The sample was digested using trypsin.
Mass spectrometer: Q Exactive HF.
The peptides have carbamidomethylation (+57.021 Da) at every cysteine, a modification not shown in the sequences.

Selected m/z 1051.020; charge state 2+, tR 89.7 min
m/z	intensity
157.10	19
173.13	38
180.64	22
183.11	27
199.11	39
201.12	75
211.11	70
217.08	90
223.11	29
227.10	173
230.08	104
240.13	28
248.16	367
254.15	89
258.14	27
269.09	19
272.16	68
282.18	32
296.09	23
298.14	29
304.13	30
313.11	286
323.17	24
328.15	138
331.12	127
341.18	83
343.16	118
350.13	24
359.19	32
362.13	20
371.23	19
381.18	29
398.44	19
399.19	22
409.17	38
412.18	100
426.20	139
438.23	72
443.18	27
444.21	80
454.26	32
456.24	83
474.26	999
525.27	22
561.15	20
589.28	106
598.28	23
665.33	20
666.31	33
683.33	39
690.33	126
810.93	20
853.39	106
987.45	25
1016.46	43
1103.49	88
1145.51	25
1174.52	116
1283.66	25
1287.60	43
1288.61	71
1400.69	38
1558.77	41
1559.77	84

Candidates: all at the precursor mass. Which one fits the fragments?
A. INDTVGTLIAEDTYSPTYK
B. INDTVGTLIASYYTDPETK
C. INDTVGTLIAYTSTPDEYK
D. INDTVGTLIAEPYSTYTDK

Answer: B

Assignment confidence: confident, 99%
Peaks accounted for: {"248.16": "y(2)", "474.26": "y(4)", "589.28": "y(5)", "690.33": "y(6)", "853.39": "y(7)", "1016.46": "y(8)", "1103.49": "y(9)", "1174.52": "y(10)", "1287.60": "y(11)", "1400.69": "y(12)", "1558.77": "y(14)", "343.16": "b(3)", "444.21": "b(4)", "359.19": "y(3)-18", "456.24": "y(4)-18", "211.11": "b(2)-17", "426.20": "b(4)-18", "525.27": "b(5)-18", "683.33": "b(7)-18", "157.10": "VG internal", "173.13": "TV-28 internal", "183.11": "TV-18 internal", "199.11": "PE-28 internal", "201.12": "TV internal", "217.08": "DT internal", "227.10": "PE internal", "230.08": "ND internal", "240.13": "TVG-18 internal", "254.15": "GTL-18 internal", "258.14": "TVG internal", "272.16": "GTL internal", "313.11": "NDT-18 internal", "328.15": "PET internal", "331.12": "NDT internal", "371.23": "VGTL internal", "443.18": "TDPE internal"}